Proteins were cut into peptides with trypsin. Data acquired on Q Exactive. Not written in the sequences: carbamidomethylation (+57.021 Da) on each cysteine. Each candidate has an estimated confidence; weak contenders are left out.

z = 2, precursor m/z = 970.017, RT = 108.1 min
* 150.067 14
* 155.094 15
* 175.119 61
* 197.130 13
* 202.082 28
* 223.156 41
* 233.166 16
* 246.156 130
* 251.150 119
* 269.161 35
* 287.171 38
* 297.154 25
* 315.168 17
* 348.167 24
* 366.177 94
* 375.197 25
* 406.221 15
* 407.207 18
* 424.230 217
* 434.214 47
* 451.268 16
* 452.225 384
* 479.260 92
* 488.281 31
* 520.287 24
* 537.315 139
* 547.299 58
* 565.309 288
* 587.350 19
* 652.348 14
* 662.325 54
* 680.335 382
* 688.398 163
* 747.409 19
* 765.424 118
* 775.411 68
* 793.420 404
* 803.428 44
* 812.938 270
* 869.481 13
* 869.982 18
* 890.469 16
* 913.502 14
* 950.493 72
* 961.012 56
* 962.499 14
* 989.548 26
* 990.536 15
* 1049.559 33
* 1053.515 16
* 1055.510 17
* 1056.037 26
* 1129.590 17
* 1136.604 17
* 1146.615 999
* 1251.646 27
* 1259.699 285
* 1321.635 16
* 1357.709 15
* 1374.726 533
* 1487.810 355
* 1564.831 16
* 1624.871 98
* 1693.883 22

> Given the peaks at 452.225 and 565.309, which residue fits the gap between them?
The gap is 113.084, which matches leucine or isoleucine (L/I), residue mass 113.084.

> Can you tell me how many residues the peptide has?
It contains 18 residues.

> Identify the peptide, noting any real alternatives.
GGSIHLDLPVFDTVLEAR
Est. probability: 99%

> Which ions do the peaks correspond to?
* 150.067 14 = ?
* 155.094 15 = ?
* 175.119 61 = y(1)
* 197.130 13 = int PV
* 202.082 28 = b(3)
* 223.156 41 = int IH-28
* 233.166 16 = ?
* 246.156 130 = y(2)
* 251.150 119 = int IH
* 269.161 35 = ?
* 287.171 38 = a(4)
* 297.154 25 = b(4)-18
* 315.168 17 = b(4)
* 348.167 24 = ?
* 366.177 94 = int HLD
* 375.197 25 = y(3)
* 406.221 15 = ?
* 407.207 18 = ?
* 424.230 217 = a(5)
* 434.214 47 = b(5)-18
* 451.268 16 = int SIHL
* 452.225 384 = b(5)
* 479.260 92 = int IHLD
* 488.281 31 = y(4)
* 520.287 24 = ?
* 537.315 139 = a(6)
* 547.299 58 = b(6)-18
* 565.309 288 = b(6)
* 587.350 19 = y(5)
* 652.348 14 = ?
* 662.325 54 = b(7)-18
* 680.335 382 = b(7)
* 688.398 163 = y(6)
* 747.409 19 = ?
* 765.424 118 = a(8)
* 775.411 68 = b(8)-18
* 793.420 404 = b(8)
* 803.428 44 = y(7)
* 812.938 270 = y(14)^2+
* 869.481 13 = y(15)^2+
* 869.982 18 = y(15)^2+ isotope
* 890.469 16 = b(9)
* 913.502 14 = ?
* 950.493 72 = y(8)
* 961.012 56 = prec-18^2+
* 962.499 14 = ?
* 989.548 26 = b(10)
* 990.536 15 = ?
* 1049.559 33 = y(9)
* 1053.515 16 = ?
* 1055.510 17 = ?
* 1056.037 26 = ?
* 1129.590 17 = y(10)-17
* 1136.604 17 = b(11)
* 1146.615 999 = y(10)
* 1251.646 27 = b(12)
* 1259.699 285 = y(11)
* 1321.635 16 = ?
* 1357.709 15 = y(12)-17
* 1374.726 533 = y(12)
* 1487.810 355 = y(13)
* 1564.831 16 = b(15)
* 1624.871 98 = y(14)
* 1693.883 22 = b(16)

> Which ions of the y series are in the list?
y1, y2, y3, y4, y5, y6, y7, y8, y9, y10, y11, y12, y13, y14 and y15.